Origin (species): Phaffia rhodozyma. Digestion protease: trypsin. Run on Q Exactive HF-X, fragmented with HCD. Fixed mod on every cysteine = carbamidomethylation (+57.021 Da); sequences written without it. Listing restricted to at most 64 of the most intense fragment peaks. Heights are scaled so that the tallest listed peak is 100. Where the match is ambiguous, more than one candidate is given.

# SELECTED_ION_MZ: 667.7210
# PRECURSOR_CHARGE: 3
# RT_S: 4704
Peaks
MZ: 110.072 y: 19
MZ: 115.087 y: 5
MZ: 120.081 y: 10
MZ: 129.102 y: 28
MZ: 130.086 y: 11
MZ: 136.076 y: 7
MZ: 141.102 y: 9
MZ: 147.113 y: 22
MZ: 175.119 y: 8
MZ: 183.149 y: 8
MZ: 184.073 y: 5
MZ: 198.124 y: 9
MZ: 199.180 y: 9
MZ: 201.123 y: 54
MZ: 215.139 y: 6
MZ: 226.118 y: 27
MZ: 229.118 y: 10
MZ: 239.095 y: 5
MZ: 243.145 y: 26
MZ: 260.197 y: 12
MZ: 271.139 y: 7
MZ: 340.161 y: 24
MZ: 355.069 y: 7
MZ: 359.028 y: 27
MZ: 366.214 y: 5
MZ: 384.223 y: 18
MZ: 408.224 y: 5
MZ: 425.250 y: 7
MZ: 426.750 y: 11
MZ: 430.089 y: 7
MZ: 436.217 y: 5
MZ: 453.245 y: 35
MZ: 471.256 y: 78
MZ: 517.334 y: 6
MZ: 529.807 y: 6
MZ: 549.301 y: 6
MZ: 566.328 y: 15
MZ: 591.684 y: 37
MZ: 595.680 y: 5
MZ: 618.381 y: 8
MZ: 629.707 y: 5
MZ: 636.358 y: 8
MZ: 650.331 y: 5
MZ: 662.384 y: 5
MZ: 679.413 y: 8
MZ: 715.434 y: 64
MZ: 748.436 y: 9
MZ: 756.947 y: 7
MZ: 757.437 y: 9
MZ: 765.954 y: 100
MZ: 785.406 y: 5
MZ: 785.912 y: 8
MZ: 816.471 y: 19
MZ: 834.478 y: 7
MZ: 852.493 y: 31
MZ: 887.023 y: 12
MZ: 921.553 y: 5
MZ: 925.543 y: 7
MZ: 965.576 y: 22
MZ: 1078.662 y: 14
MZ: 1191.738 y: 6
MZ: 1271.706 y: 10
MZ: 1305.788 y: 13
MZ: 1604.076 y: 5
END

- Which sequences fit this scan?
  {"DIK(+114.04)PQNLLIHPTTGVLK": "near certain"}

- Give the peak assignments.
  m/z 147.113: y1
m/z 260.197: y2
m/z 517.334: y5
m/z 618.381: y6
m/z 715.434: y7
m/z 852.493: y8
m/z 426.750: y8^2+
m/z 965.576: y9
m/z 1078.662: y10
m/z 1191.738: y11
m/z 1305.788: y12
m/z 765.954: y14^2+
m/z 887.023: y15^2+
m/z 591.684: y15^3+
m/z 229.118: b2
m/z 471.256: b3
m/z 129.102: y1-18
m/z 130.086: y1-17
m/z 834.478: y8-18
m/z 756.947: y14-18^2+
m/z 757.437: y14-17^2+
m/z 453.245: b3-18
m/z 566.328: b9-18^2+
m/z 201.123: a2
m/z 198.124: int. PQ-28
m/z 226.118: int. PQ
m/z 340.161: int. PQN
m/z 679.413: int. PQNLLI
m/z 110.072: H immonium